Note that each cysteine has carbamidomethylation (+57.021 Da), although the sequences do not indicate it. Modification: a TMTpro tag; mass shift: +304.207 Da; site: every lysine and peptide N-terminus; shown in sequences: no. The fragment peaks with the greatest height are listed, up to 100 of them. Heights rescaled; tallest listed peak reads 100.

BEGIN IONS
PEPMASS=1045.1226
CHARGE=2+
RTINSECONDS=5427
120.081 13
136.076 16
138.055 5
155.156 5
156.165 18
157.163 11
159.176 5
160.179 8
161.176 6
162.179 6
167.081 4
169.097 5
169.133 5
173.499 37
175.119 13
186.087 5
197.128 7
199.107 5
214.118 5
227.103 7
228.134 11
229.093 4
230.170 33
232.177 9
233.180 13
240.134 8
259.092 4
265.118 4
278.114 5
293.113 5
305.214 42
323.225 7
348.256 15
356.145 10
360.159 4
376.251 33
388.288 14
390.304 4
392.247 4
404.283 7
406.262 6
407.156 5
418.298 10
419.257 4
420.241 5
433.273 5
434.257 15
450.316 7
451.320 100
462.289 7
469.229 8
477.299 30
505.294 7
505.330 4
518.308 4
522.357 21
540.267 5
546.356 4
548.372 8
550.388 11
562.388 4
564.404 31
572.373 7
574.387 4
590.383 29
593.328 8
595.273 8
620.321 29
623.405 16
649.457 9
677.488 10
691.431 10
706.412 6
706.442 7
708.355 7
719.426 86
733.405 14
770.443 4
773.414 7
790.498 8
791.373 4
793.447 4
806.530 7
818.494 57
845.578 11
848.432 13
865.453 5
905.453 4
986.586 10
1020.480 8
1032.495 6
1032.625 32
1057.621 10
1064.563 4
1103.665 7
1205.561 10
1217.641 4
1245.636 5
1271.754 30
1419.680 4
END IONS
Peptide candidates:
  ATIEVPAAPEEILK (99%)
Calculated mass: 2088.2328 Da
Error: -1.0 ppm
Intensity explained: 51%
From protein: Rho GTPase-activating protein 7 (Dlc1, Q63744)
Location: 933-946
Taxon: Rattus norvegicus
Ions assigned: y1 +K = 451.320 | y2 +L = 564.404 | y3 +I = 677.488 | y4 +E = 806.530 | y6 +PE = 1032.625 | y7 +A = 1103.665 | y9 +PA = 1271.754 | b1 +A = 376.251 | b2 +T = 477.299 | b3 +I = 590.383 | b4 +E = 719.426 | b5 +V = 818.494 | b7 +PA = 986.586 | b8 +A = 1057.621 | b3-H2O = 572.373 | a1 = 348.256 | a3 = 562.388 | a4 = 691.431 | a5 = 790.498 | internal PA = 169.097 | internal VP-CO = 169.133 | internal VP = 197.128 | internal PE-CO = 199.107 | internal PE = 227.103 | internal PAA = 240.134 | internal EE = 259.092 | internal PEE = 356.145 | internal PEEI = 469.229 | internal PAAPEE = 595.273 | intact tag = 305.214

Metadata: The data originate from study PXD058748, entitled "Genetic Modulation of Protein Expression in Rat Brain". The sample derives from Rattus norvegicus. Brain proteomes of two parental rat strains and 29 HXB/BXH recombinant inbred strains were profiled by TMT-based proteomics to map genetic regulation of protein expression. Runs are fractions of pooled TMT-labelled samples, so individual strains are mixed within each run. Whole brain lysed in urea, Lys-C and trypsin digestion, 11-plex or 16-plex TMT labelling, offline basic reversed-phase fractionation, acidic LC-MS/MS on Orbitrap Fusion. Experimental condition: material: whole brain. The proteins had been digested by trypsin. Which instrument and fragmentation? Orbitrap Fusion and HCD.